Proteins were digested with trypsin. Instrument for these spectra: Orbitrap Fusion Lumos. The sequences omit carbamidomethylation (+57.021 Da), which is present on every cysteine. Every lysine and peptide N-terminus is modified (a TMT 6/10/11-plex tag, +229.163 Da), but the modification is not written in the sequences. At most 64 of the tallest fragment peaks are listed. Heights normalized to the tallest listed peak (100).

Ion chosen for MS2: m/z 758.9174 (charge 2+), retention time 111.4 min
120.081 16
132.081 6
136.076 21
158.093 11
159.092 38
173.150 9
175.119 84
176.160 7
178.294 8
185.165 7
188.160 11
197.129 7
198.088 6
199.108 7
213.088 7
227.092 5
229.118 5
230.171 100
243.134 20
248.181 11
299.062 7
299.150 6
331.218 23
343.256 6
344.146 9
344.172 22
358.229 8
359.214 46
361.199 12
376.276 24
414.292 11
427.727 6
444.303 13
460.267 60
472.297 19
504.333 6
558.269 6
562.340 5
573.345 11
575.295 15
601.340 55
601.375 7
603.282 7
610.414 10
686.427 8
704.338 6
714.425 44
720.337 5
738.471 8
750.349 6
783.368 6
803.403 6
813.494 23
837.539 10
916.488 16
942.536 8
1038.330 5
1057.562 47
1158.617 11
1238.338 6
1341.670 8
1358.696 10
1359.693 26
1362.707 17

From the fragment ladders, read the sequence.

Neutral mass 1515.820 Da (precursor m/z 758.9174, 2+).

Take water plus a proton (19.018) as the start and read the y series from the C-terminus:
y1 175.119: +156.101 = R
y2 361.199: +186.080 = W
y3 460.267: +99.068 = V
y4 575.295: +115.028 = D
y5 704.338: +129.043 = E
y6 803.403: +99.065 = V
y7 916.488: +113.085 = L/I
y9 1158.617: +242.129 = a gap (could be E + L/I, in either order)
Delta (MH+ - last y): 358.21 = E with the terminal +229.16

We read the b series from the N-terminus, starting from a proton (1.007):
b1 359.214: +358.207 = E with the terminal +229.16
b2 472.297: +113.083 = L/I
b3 601.340: +129.043 = E
b4 714.425: +113.085 = L/I
b5 813.494: +99.069 = V
b6 942.536: +129.042 = E
b7 1057.562: +115.026 = D
Delta mass, final b ion to full peptide (MH+ minus water): 441.25 = unidentified residues

Peptide match ELELVEDVWR; calc. mass 1515.814 Da. Telling L from I takes more than these masses.

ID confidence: 0.99
Interpreted peaks:
y1: 175.119
y2: 361.199
y3: 460.267
y4: 575.295
y5: 704.338
y6: 803.403
y7: 916.488
y9: 1158.617
b1: 359.214
b2: 472.297
b3: 601.340
b4: 714.425
b5: 813.494
b6: 942.536
b7: 1057.562
y1-NH3: 158.093
y2-NH3: 344.172
y4-NH3: 558.269
a1: 331.218
a2: 444.303
a3: 573.345
a4: 686.427
int VE: 229.118
int LE: 243.134
int VED: 344.146
imm W: 159.092
cleaved tag: 230.171